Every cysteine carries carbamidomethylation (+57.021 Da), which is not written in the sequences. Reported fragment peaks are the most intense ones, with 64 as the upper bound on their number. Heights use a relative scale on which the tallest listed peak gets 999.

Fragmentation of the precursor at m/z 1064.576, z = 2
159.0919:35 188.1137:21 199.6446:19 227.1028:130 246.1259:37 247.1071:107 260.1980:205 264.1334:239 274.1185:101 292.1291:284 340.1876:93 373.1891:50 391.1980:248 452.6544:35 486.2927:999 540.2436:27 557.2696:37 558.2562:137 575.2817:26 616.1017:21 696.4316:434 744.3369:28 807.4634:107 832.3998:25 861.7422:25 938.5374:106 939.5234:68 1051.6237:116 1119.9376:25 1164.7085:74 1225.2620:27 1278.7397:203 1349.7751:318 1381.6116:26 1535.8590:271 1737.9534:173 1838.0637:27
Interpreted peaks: 260.1980: y2 | 486.2927: y4 | 696.4316: y6 | 938.5374: y8 | 1051.6237: y9 | 1164.7085: y10 | 1278.7397: y11 | 1349.7751: y12 | 1535.8590: y13 | 1737.9534: y15 | 292.1291: b2 | 391.1980: b3 | 807.4634: y7-NH3 | 274.1185: b2-H2O | 373.1891: b3-H2O | 575.2817: b5-H2O | 832.3998: b7-H2O | 264.1334: a2 | 227.1028: int(PE) | 340.1876: int(IPE) | 159.0919: immonium W
Putative IDs:
1) QYVTTWANLLNQPIPELK, 99%
PTMs: none; Chemical formula: C99H154N24O28; Explained intensity: 86%; Cleavages seen: 11 of 17; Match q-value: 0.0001; From protein: DNA polymerase (dpo, A0A060HR17); Protein positions: 193-210; Precursor neutral mass: 2127.137 Da; Residues whose order the peaks leave open: Q1-Y2, N11-Q12, P13-I14, P15-E16, L17-K18

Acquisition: The analysed material came from Nitrososphaera viennensis EN76. Sample details: strain: EN76; material: cells; treatment: copper limitation (TETA chelator); time: 13 days; extract: TRIzol protein extract. The sample was digested using trypsin. The data come from Q Exactive Plus. Multiply charged fragments may be listed at their singly charged m/z, since the data were charge-deconvoluted.